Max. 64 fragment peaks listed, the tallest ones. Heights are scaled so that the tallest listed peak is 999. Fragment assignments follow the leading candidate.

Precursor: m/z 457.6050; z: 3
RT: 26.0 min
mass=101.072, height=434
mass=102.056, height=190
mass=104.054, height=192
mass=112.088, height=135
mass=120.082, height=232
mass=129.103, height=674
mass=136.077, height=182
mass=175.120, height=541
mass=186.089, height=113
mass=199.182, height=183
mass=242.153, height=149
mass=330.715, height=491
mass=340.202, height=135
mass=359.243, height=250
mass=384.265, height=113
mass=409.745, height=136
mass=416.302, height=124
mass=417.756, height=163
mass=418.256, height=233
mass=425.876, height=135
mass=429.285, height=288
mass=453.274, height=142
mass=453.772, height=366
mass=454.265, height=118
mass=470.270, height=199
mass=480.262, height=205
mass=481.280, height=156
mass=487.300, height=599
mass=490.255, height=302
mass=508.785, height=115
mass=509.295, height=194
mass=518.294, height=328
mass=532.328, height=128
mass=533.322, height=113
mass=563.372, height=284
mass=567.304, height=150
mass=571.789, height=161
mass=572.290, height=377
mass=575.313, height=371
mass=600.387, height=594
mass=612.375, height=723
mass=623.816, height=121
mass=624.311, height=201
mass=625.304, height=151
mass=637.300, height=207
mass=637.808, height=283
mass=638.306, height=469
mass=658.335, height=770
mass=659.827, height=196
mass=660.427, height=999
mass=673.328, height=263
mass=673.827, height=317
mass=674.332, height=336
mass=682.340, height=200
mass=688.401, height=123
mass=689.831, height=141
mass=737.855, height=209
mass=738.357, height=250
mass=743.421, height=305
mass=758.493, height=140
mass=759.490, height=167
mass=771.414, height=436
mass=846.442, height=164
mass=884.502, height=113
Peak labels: 175.120: y1; 359.243: y3; 487.300: y4; 600.387: y5; 612.375: y11^2; 658.335: b6; 771.414: b7; 884.502: b8; 470.270: y4-NH3; 743.421: a7; 242.153: int AGI; 101.072: imm(Q); 102.056: imm(E); 112.088: imm(R-NH3); 120.082: imm(F)
Rank 1: FRPEAGILQLAR (98%)
Modifications: none
Chemical formula: C62H103N19O16
Backbone bonds with an ion: 6 of 11
Protein: Anthranilate synthase (DEACI_2586, A0A8S0XC57)
Organism: Acididesulfobacillus acetoxydans
Neutral mass: 1369.793 Da
Residues the ladder does not order: R2-G6, L10-A11
Likely also present: KLAAIDVPFLRK (3+, m/z 457.62): 384.265: b4; 416.302: y3; 563.372: y4; 660.427: y5; 759.490: y6

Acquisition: Sample organism: Acididesulfobacillus acetoxydans. The digest was prepared with trypsin. Acquisition details: instrument Orbitrap Exploris 480, fragmentation HCD.